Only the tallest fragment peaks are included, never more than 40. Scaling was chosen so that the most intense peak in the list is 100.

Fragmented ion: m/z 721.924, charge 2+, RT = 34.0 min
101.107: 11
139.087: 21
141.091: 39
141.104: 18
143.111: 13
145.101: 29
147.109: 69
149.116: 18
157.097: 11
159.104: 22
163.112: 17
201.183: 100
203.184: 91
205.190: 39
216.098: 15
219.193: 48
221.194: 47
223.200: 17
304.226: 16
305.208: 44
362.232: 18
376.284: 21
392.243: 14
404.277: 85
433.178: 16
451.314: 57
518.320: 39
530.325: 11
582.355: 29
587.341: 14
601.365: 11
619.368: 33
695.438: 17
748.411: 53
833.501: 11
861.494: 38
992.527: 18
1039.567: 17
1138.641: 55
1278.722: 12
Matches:
#1 (itraq8)-VNTELMK(itraq8), 0.99
Mods: an iTRAQ 8-plex tag on the N-terminus and an iTRAQ 8-plex tag on K7
Calculated mass: 1441.8424 Da
Explained intensity: 37%
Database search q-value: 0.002
Observed mass: 1441.833 Da
Residues the ladder does not order: none
Explained peaks: y1 451.314; y2 582.355; y3 695.438; y6 1039.567; b1 404.277; b2 518.320; b3 619.368; b4 748.411; b5 861.494; b6 992.527; a1 376.284; a5 833.501; cleaved tag 305.208

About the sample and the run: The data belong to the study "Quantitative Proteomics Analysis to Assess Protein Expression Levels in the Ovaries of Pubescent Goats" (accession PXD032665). Sample origin: Capra hircus. Proteins were cut into peptides with trypsin. The data come from Q Exactive HF.